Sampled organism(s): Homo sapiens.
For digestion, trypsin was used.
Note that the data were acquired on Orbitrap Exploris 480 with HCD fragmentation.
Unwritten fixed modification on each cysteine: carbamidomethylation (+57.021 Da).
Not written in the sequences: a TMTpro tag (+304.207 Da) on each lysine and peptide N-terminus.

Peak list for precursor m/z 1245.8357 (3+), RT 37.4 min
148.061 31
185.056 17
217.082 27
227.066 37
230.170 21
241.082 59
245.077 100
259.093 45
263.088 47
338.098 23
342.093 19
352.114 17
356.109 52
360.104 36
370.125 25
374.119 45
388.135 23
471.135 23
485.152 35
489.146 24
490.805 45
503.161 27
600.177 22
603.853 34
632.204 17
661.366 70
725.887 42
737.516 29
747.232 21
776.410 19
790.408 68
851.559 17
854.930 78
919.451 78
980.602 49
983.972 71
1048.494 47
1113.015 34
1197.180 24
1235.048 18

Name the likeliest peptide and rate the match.
KNEPEDEEEEEEEEDEDEEEEDEDE
Estimated confidence: secure

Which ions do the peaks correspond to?
y2-H2O 245.077
b9++ 854.930
b10++ 919.451
b11++ 983.972
b6++ 661.366
b8++ 790.408
int. EE-H2O 241.082
b3 980.602
y2 263.088
b12++ 1048.494
b3++ 490.805
int. EE 259.093
y3-H2O 374.119
b7++ 725.887
int. DED 360.104
b5++ 603.853
b13++ 1113.015
y1 148.061
b1 737.516
int. EDEE 503.161
int. EEE-H2O 370.125
y4-H2O 489.146
int. EEE 388.135
y6-H2O 747.232
int. DED-H2O 342.093
b15++ 1235.048
b2 851.559

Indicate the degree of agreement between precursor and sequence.
Error +2.9 ppm vs. calculated m/z 1245.8320.

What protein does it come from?
High mobility group protein B2 (HMGB2, P26583), residues 184 to 208.

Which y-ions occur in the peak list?
y1 and y2.

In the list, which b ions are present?
b1, b2, b3, b5, b6, b7, b8, b9, b10, b11, b12, b13 and b15.